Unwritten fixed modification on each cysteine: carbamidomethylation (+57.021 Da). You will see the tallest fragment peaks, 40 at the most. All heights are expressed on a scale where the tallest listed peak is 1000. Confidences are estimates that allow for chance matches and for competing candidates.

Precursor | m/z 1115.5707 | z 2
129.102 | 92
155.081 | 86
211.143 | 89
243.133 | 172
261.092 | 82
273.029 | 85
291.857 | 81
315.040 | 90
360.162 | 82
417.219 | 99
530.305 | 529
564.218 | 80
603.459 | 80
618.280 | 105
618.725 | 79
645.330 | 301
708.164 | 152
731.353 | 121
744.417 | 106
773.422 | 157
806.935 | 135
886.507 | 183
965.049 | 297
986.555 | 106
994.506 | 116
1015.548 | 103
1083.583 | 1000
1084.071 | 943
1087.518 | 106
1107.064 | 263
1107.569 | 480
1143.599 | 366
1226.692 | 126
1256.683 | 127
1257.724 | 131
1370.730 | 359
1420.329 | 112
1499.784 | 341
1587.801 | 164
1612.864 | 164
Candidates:
1. LEM[Oxidation]EVLENLQELKDLNQR (confidence 99%)
Modified residues: oxidation on M3 | Chemical formula: C94H160N26O34S | Precursor error: -1.9 ppm | Cleavages seen: 12 of 17 | Protein's organism: Homo sapiens | Order taken from the database: L1-E2, M3-V5, N16-R18
Explained peaks:
  243.133 b2
  417.219 y3
  530.305 y4
  618.280 b5
  645.330 y5
  731.353 b6
  773.422 y6
  806.935 y13^2
  886.507 y7
  994.506 y16^2
  1015.548 y8
  1087.518 b9
  1107.064 p-NH3^2
  1107.569 p-NH3^2 iso1
  1143.599 y9
  1256.683 y10
  1370.730 y11
  1499.784 y12
  1612.864 y13

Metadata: The material is from Homo sapiens. Protein digestion was performed with trypsin. Fragmentation | HCD.